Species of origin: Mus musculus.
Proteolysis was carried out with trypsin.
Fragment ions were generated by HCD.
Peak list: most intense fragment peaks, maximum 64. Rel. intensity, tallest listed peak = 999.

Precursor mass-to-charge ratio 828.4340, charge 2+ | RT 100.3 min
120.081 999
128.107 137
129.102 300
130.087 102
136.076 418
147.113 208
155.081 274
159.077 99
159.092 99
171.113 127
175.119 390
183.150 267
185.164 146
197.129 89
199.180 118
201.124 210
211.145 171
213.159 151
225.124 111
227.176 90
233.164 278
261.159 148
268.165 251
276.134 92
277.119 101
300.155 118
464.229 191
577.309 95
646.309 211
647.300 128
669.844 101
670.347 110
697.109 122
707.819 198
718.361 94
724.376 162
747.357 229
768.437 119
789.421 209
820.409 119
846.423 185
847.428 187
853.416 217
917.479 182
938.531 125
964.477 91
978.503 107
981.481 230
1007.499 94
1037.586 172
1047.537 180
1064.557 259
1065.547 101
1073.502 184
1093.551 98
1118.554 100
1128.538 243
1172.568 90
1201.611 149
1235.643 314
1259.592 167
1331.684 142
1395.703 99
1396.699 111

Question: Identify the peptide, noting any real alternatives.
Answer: FLGPLFQEFLAAM[Oxidation]R [99%]

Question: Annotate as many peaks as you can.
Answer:
120.081 immonium F
175.119 y(1)
233.164 a(2)
261.159 b(2)
268.165 internal LGP
464.229 y(4)
577.309 y(5)
669.844 y(11)++
670.347 y(11)++ 13C
724.376 y(6)
789.421 y(7)-CH4SO
853.416 y(7)
917.479 y(8)-CH4SO
981.481 y(8)
1128.538 y(9)
1395.703 y(12)
1396.699 y(12) 13C

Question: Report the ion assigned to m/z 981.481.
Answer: Ion y(8) is the peak at m/z 981.481: the last 8 residues (QEFLAAMR), charge 1+.

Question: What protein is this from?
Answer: Baculoviral IAP repeat-containing protein 1a (Naip1, Q9QWK5), residues 742 to 755; the same sequence is also encoded elsewhere (other genes: 1).